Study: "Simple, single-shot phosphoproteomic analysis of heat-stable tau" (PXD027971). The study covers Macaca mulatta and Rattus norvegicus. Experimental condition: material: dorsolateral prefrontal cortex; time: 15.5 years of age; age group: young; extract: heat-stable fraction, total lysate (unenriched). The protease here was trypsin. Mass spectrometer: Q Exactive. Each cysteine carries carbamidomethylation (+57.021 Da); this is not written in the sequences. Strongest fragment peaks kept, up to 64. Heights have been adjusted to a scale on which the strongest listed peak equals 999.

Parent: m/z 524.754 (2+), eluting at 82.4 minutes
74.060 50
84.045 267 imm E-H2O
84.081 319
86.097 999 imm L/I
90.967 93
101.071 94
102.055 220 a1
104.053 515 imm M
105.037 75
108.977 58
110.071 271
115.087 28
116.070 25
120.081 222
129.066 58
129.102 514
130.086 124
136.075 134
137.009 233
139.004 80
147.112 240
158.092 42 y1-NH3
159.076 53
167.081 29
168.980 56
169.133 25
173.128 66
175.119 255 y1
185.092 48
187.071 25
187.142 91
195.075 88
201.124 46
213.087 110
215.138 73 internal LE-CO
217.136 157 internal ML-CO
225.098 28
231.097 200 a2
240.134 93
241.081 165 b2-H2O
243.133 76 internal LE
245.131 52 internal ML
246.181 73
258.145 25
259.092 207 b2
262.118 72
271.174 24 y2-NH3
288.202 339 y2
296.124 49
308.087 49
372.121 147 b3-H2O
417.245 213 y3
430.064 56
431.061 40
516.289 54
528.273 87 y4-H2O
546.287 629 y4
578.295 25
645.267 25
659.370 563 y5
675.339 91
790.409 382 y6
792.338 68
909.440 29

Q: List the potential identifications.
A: {"EEMLEEIR": "99%"}

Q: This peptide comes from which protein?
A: LRR binding FLII interacting protein 1 (LRRFIP1, F7FEW0, Macaca mulatta), residues 410 to 417 (other genes whose proteins hold it: 1).